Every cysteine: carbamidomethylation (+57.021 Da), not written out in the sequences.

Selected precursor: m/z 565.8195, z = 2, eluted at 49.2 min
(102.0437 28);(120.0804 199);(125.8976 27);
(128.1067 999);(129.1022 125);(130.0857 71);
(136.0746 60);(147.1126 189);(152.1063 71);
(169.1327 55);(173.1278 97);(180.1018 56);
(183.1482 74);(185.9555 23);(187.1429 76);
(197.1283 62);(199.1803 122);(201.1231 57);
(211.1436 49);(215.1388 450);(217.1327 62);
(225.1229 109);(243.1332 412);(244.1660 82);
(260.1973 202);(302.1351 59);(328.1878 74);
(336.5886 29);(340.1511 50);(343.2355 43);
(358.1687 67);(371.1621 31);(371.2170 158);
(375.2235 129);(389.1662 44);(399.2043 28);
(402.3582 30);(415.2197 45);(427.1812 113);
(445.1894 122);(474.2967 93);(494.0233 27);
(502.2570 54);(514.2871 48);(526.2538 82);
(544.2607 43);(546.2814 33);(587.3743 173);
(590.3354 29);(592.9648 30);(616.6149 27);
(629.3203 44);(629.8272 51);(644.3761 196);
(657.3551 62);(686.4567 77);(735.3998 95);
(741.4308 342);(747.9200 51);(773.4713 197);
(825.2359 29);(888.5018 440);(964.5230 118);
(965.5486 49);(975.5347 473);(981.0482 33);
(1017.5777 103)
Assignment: [+42.0106]-ISDSVLVDIK, very strong
Chemical formula: C50H87N11O18 | Explained intensity: 61% | Protein: T-complex protein 1 subunit epsilon (CCT5, P48643) | Residues: 151-160 | Protein's organism: Homo sapiens | Order not fixed by the main ion series: none
Peak annotations: 147.1126 y1, 260.1973 y2, 375.2235 y3, 474.2967 y4, 587.3743 y5, 773.4713 y7, 888.5018 y8, 975.5347 y9, 243.1332 b2, 445.1894 b4, 544.2607 b5, 657.3551 b6, 129.1022 y1-H2O, 130.0857 y1-NH3, 225.1229 b2-H2O, 340.1511 b3-H2O, 427.1812 b4-H2O, 526.2538 b5-H2O, 128.1067 a1, 215.1388 a2, 302.1351 internal DSV, 328.1878 internal LVD, 389.1662 internal SDSV, 415.2197 internal DSVL

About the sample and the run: Organism: Homo sapiens. Digested with trypsin. Fragment ions were generated by HCD.